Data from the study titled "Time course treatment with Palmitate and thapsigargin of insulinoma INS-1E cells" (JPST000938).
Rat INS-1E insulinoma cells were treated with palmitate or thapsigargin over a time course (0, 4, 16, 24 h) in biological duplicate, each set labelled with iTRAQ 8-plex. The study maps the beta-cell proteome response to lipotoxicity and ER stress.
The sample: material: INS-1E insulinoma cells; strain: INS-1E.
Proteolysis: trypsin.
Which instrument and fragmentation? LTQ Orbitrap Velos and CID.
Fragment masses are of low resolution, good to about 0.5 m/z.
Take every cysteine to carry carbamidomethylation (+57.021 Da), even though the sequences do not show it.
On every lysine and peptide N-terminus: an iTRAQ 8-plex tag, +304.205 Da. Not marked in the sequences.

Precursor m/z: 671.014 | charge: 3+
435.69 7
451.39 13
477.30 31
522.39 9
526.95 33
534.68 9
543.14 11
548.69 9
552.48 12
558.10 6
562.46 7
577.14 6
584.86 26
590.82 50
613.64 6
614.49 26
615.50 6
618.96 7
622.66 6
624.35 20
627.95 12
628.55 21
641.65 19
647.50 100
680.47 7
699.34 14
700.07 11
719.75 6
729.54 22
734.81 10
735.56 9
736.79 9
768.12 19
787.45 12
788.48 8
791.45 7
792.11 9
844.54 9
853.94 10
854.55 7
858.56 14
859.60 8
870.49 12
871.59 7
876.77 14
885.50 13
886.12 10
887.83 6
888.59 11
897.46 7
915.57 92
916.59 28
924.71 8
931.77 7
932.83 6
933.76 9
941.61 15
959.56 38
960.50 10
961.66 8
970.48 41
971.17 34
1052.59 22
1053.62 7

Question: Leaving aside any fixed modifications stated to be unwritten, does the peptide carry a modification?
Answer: The answer is no.

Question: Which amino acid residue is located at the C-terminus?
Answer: Arginine (R).

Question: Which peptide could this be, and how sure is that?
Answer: GDFYTAHGEDALLAAR, good

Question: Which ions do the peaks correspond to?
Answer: b2 = 477.30 | y10++ = 526.95 | y11++ = 562.46 | y6 = 614.49 | y6 isotope = 615.50 | b3 = 624.35 | b10++ = 699.34 | y7 = 729.54 | b11++ = 734.81 | y14++ = 768.12 | b4 = 787.45 | b4 isotope = 788.48 | b12++ = 791.45 | y8 = 858.56 | y8 isotope = 859.60 | b5-H2O = 870.49 | b5-H2O isotope = 871.59 | b5 = 888.59 | y9 = 915.57 | y9 isotope = 916.59 | b6 = 959.56 | b6 isotope = 960.50 | y10 = 1052.59 | y10 isotope = 1053.62